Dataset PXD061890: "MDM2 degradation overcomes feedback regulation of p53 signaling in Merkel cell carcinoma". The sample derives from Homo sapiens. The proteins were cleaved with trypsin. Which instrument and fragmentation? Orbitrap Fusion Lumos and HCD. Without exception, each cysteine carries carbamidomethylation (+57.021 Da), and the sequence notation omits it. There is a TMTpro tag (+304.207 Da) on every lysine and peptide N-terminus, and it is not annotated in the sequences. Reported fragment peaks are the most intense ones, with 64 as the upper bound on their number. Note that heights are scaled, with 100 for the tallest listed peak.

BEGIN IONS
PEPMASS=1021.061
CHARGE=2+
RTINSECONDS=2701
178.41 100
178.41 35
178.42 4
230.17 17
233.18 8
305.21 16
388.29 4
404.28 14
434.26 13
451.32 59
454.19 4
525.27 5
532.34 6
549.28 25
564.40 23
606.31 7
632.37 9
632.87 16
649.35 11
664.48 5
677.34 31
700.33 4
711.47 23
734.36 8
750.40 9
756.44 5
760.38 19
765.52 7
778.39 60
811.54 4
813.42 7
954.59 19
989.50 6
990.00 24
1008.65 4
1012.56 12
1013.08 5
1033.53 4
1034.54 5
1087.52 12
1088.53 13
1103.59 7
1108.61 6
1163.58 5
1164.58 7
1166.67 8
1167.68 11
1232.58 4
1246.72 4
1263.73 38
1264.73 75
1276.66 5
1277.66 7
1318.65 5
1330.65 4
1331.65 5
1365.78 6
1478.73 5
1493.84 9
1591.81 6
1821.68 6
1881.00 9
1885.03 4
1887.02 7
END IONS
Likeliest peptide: EDGATPPDGSVFIK
Reliability: 99%
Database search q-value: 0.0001
Protein match: Tetratricopeptide repeat protein 33 (TTC33, Q6PID6)
Species: Homo sapiens
Order not fixed by the main ion series: P7-D8, G9-V11
Annotated peaks:
* 451.32 = y1
* 564.40 = y2
* 711.47 = y3
* 954.59 = y6
* 1166.67 = y8
* 1263.73 = y9
* 632.37 = y9^2
* 434.26 = b1
* 549.28 = b2
* 606.31 = b3
* 677.34 = b4
* 778.39 = b5
* 1087.52 = b8
* 1330.65 = b11
* 760.38 = b5-H2O
* 649.35 = a4
* 750.40 = a5
* 454.19 = int(PPDGS)
* 305.21 = cleaved tag
* 1088.53 = b8+i
* 1167.68 = y8+i
* 1331.65 = b11+i